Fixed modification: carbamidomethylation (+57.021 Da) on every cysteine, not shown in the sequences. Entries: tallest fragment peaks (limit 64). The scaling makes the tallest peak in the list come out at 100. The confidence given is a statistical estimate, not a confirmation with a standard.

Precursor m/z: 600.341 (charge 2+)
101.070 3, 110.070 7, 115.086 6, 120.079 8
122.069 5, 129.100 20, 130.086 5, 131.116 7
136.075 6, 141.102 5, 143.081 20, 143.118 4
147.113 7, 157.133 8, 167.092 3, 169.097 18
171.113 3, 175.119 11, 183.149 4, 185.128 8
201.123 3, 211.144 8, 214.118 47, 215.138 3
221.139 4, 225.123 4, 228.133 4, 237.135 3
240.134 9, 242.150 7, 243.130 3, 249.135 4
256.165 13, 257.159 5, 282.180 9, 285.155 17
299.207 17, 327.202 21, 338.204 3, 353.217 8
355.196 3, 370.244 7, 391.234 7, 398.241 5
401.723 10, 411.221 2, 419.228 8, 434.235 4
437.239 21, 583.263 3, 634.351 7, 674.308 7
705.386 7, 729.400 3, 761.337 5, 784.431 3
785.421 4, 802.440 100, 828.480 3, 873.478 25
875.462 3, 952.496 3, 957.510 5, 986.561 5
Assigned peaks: y1 at 175.119 | y4 at 434.235 | y6 at 634.351 | y7 at 705.386 | y8 at 802.440 | y8(2+) at 401.723 | y9 at 873.478 | y9(2+) at 437.239 | y10 at 986.561 | b2 at 143.081 | b3 at 214.118 | b4 at 327.202 | b5 at 398.241 | y8-H2O at 784.431 | y8-NH3 at 785.421 | a2 at 115.086 | a4 at 299.207 | a5 at 370.244 | internal AP-CO at 141.102 | internal AL-CO at 157.133 | internal AP at 169.097 | internal AL at 185.128 | internal SL at 201.123 | internal LT at 215.138 | internal APA at 240.134 | internal AAL at 256.165 | internal LAP at 282.180 | internal ALAP at 353.217
Candidate peptides:
1) AAALAPASLTSAR (near certain)
Mods: none
Calculated monoisotopic mass: 1198.6670 Da
Share of listed intensity explained: 67%
Bonds covered: 8 of 12
Source protein: Serine/arginine repetitive matrix protein 2 (SRRM2, Q9UQ35)
Residues: 2358-2370
Taxon: Homo sapiens
Order not shown by the fragments: S8-L9, T10-A12

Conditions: The sample was sourced from Homo sapiens. The sample: run type: fraction series; strain: HCCLM3; material: cells; health: hepatocellular carcinoma; method: Q Exactive, data-dependent LC-MS/MS. Which fragmentation method? HCD.